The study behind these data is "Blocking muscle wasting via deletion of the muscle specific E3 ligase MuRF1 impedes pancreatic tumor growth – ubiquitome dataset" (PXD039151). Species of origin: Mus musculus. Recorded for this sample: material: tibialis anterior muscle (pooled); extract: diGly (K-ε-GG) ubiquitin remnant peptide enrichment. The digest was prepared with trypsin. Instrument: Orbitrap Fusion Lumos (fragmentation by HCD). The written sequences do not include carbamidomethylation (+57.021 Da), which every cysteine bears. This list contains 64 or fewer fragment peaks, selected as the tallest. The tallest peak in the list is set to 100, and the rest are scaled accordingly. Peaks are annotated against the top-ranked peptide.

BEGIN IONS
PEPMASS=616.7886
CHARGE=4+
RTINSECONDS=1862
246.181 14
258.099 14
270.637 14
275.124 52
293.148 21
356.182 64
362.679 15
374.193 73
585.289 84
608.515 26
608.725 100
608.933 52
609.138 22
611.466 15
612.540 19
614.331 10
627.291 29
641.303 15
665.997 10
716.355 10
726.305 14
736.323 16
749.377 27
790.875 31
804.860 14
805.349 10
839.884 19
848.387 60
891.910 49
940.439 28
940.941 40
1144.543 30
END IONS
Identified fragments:
585.289	b5
374.193	b3
356.182	b3-H2O
848.387	y14++
275.124	b2
891.910	y15++
940.941	y16++ M+1
790.875	y13++
1144.543	y9
627.291	y16+++
940.439	y16++
293.148	b5++
612.540	parent-NH3++++
839.884	y14-NH3++
641.303	y10++
246.181	y2
Likeliest peptide: HHVPNPSN(+0.98)GELHSQYHGYYVK - 90%
Elemental formula: C111H154N32O33; Theoretical neutral mass: 2463.1356 Da; Backbone bonds with an ion: 9 of 20; Protein match: Junctophilin-1 (Jph1, Q9ET80); Protein positions: 535-555; Taxon: Mus musculus; Measured neutral mass: 2463.125 Da; Residues whose order the peaks leave open: P4-N5, G9-L11, S13-Y19, V20-K21